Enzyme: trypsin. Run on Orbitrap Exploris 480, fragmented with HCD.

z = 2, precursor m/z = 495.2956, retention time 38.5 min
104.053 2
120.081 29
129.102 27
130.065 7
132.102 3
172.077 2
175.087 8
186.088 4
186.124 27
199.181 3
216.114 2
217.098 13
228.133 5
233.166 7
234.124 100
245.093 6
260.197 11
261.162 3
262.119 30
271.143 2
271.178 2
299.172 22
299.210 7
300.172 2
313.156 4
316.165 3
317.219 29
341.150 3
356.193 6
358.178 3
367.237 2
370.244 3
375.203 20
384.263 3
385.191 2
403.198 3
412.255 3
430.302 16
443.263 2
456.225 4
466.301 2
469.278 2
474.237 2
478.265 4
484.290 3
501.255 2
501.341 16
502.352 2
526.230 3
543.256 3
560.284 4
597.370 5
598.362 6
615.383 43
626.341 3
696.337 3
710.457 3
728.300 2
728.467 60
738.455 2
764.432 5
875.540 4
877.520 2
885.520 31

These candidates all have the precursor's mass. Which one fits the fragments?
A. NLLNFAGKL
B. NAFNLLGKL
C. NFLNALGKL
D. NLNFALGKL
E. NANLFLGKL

C, which is NFLNALGKL. Matched b and y ions by option: 5 for A, 7 for B, 11 for C, 8 for D and 7 for E.

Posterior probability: 99%
Assigned peaks: 132.102 = y1 +L | 260.197 = y2 +K | 317.219 = y3 +G | 430.302 = y4 +L | 501.341 = y5 +A | 615.383 = y6 +N | 728.467 = y7 +L | 875.540 = y8 +F | 262.119 = b2 +NF | 375.203 = b3 +L | 560.284 = b5 +NA | 299.210 = y3-H2O | 598.362 = y6-NH3 | 245.093 = b2-NH3 | 358.178 = b3-NH3 | 543.256 = b5-NH3 | 234.124 = a2 | 186.088 = NA internal | 186.124 = GK internal | 228.133 = LN internal | 233.166 = FL-CO internal | 261.162 = FL internal | 299.172 = LNA internal | 356.193 = NALG internal | 370.244 = ALGK internal | 412.255 = LNAL internal | 120.081 = immonium F